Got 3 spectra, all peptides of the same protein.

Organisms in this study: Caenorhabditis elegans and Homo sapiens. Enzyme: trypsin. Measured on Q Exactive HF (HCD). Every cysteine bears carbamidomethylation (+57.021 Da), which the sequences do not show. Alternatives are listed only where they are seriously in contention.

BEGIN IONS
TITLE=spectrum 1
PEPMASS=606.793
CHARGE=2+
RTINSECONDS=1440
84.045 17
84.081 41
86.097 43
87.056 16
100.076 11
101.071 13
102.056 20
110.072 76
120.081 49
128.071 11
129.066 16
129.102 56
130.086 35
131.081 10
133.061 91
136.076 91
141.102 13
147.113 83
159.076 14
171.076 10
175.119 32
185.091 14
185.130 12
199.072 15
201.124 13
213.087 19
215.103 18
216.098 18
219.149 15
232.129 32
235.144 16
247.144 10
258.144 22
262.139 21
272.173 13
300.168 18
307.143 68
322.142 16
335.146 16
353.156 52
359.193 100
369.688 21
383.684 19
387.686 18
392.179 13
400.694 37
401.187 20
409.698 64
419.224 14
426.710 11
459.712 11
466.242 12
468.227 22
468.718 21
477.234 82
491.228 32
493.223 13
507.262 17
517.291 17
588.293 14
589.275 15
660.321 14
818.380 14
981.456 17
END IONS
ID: TNHIGHTGYVN (confidence 0.99)
Peak assignments:
- 133.06: y(1)
- 232.13: y(2)
- 216.10: b(2)
- 353.16: b(3)
- 466.24: b(4)
- 262.14: b(5)²⁺
- 660.32: b(6)
- 818.38: b(8)
- 409.70: b(8)²⁺
- 981.46: b(9)
- 491.23: b(9)²⁺
- 215.10: y(2)-NH3
- 199.07: b(2)-NH3
- 335.15: b(3)-H2O
- 400.69: b(8)-H2O²⁺
- 401.19: b(8)-NH3²⁺
- 322.14: int. TGY
- 86.10: imm L/I
- 87.06: imm N
- 110.07: imm H
- 136.08: imm Y

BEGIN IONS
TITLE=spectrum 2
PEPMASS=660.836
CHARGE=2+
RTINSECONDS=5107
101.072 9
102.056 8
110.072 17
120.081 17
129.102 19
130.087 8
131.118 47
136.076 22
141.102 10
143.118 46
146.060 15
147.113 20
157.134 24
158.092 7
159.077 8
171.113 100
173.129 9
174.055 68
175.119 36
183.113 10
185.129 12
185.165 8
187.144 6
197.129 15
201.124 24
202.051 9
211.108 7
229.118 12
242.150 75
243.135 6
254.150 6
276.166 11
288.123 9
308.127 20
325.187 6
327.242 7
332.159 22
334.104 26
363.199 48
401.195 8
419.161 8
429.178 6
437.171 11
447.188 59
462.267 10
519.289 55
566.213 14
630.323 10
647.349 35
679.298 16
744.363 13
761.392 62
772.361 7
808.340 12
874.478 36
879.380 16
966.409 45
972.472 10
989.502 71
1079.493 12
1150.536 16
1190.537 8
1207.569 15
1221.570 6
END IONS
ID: LW[+31.9898]DLNQGVSTR (confidence 0.90)
Peak assignments:
- 175.12: y(1)
- 276.17: y(2)
- 363.20: y(3)
- 462.27: y(4)
- 519.29: y(5)
- 647.35: y(6)
- 761.39: y(7)
- 874.48: y(8)
- 989.50: y(9)
- 1207.57: y(10)
- 332.16: b(2)
- 447.19: b(3)
- 158.09: y(1)-NH3
- 630.32: y(6)-NH3
- 744.36: y(7)-NH3
- 972.47: y(9)-NH3
- 1190.54: y(10)-NH3
- 429.18: b(3)-H2O
- 101.07: imm Q

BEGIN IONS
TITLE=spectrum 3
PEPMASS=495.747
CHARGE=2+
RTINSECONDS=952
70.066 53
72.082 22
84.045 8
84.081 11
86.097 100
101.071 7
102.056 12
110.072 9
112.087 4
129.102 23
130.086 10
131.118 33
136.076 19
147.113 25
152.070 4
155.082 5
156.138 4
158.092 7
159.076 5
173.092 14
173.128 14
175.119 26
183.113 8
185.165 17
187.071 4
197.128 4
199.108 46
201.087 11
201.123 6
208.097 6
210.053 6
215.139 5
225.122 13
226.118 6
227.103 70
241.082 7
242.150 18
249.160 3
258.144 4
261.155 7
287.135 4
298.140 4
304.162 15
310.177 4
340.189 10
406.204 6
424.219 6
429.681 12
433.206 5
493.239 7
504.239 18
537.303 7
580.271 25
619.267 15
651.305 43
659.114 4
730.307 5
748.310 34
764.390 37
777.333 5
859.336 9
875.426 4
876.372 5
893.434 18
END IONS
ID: PEIASSGSSR (confidence 0.99)
Peak assignments:
- 175.12: y(1)
- 406.20: y(4)
- 493.24: y(5)
- 580.27: y(6)
- 651.31: y(7)
- 764.39: y(8)
- 893.43: y(9)
- 227.10: b(2)
- 340.19: b(3)
- 158.09: y(1)-NH3
- 875.43: y(9)-H2O
- 199.11: a(2)
- 159.08: int. AS
- 70.07: imm P
- 84.05: imm E-H2O
- 86.10: imm L/I
- 102.06: imm E
- 112.09: imm R-NH3

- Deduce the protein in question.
  Small ribosomal subunit protein RACK1 (rack-1, Q21215, Caenorhabditis elegans).

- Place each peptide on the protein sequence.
  LWDLNQGVSTR (95-105), TNHIGHTGYVN (192-202), PEIASSGSSR (278-287).

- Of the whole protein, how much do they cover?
  32 of 325 amino acid residues (10%).